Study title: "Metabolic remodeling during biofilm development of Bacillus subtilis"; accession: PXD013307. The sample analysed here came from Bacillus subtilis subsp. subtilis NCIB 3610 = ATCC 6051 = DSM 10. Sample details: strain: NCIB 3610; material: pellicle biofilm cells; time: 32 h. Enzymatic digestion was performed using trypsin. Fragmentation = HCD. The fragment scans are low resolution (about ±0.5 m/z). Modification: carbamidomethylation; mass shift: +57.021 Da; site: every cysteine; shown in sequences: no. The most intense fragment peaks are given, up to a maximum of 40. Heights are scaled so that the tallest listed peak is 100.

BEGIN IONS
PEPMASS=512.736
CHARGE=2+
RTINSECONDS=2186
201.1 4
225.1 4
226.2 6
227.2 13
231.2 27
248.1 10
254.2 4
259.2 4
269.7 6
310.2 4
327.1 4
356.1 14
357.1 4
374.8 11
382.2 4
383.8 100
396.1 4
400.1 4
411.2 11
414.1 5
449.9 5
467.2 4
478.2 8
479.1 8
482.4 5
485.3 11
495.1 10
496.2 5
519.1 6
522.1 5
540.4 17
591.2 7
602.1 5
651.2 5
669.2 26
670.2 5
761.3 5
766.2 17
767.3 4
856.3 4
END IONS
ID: [-17.0265]-QFPEEYTK
Est. probability: 99%
Other possibilities: none
Molecular formula: C48H65N9O16; Matched intensity: 68%; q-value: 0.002; Stretches of unproven order: Q1-F2, T7-K8
Ions assigned: y2 248.1 | y3 411.2 | y4 540.4 | y5 669.2 | y6 766.2 | y6^2 383.8 | b2 259.2 | b3 356.1 | b4 485.3 | y4-H2O 522.1 | y5-H2O 651.2 | y6-H2O^2 374.8 | b4-H2O 467.2 | a2 or y2-NH3 231.2 | b3+i 357.1 | y5+i 670.2 | y6+i 767.3